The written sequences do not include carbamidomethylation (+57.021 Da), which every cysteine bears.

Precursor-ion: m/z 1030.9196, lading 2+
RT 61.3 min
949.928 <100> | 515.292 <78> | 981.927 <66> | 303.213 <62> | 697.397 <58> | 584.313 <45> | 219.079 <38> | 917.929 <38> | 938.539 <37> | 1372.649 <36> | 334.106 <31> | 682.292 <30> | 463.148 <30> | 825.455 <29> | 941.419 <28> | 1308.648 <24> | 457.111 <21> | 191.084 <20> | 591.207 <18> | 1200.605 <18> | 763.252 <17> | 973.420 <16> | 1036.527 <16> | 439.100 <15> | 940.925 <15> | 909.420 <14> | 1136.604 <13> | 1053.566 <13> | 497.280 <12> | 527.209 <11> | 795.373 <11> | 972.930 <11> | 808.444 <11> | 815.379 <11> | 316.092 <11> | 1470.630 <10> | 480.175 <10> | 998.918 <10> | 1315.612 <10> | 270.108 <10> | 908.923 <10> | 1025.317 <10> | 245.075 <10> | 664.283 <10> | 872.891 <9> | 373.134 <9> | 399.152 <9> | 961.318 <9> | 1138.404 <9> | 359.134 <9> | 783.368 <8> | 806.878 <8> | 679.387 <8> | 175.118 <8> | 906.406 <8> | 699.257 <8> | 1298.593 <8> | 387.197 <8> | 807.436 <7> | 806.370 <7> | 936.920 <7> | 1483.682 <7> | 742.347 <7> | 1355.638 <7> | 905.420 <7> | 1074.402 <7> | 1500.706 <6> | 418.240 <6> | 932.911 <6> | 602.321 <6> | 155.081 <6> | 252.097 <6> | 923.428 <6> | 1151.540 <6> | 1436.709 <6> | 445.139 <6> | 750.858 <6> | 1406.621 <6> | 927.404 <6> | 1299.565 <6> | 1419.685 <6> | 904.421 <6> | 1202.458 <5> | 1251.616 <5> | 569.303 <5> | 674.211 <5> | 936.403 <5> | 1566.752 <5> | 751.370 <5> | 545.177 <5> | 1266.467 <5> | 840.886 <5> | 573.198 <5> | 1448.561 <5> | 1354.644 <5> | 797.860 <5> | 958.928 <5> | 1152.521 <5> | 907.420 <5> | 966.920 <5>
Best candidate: M[Oxidation]ADEQGDM[Oxidation]DLQIS[Phospho]PDRK
Match probability: 99%
Modified residues: oxidation on M1, oxidation on M8 and phosphorylation on S13
Formula: C78H130N23O36PS2
Mass error: +0.9 ppm
Intensity explained: 63%
Cleavages seen: 13 of 16
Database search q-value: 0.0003
Neutral mass: 2059.825 Da
Ions assigned:
mz,ion
303.213,y2
418.240,y3
515.292,y4
682.292,y5
795.373,y6
923.428,y7
1036.527,y8
1151.540,y9
1298.593,y10
1470.630,y12
219.079,b2
334.106,b3
463.148,b4
591.207,b5
763.252,b7
1025.317,b9
1138.404,b10
1266.467,b11
497.280,y4-H2O
584.313,y5-H3PO4
664.283,y5-H2O
697.397,y6-H3PO4
825.455,y7-H3PO4
905.420,y7-H2O
906.406,y7-NH3
938.539,y8-H3PO4
1053.566,y9-H3PO4
1200.605,y10-H3PO4
1315.612,y11-H3PO4
1372.649,y12-H3PO4
1406.621,y12-CH4SO
1500.706,y13-H3PO4
750.858,y13-H3PO4(2+)
815.379,y14-H3PO4(2+)
872.891,y15-H3PO4(2+)
155.081,b2-CH4SO
270.108,b3-CH4SO
316.092,b3-H2O
399.152,b4-CH4SO
445.139,b4-H2O
527.209,b5-CH4SO
573.198,b5-H2O
699.257,b7-CH4SO
961.318,b9-CH4SO
1074.402,b10-CH4SO
1202.458,b11-CH4SO
1448.561,b13-H3PO4
191.084,a2
981.927,parent-H3PO4(2+)
998.918,parent-CH4SO(2+)
245.075,int(DE)
373.134,int(DEQ)

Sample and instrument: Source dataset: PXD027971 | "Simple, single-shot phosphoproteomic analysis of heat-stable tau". Species listed for the study: Macaca mulatta and Rattus norvegicus. Sample conditions: material: dorsolateral prefrontal cortex; time: 19.5 years of age; age group: aged, low tau phosphorylation; extract: heat-stable fraction, TiO2 phosphopeptide enrichment. Proteins were cut into peptides with trypsin. Instrument used: Q Exactive.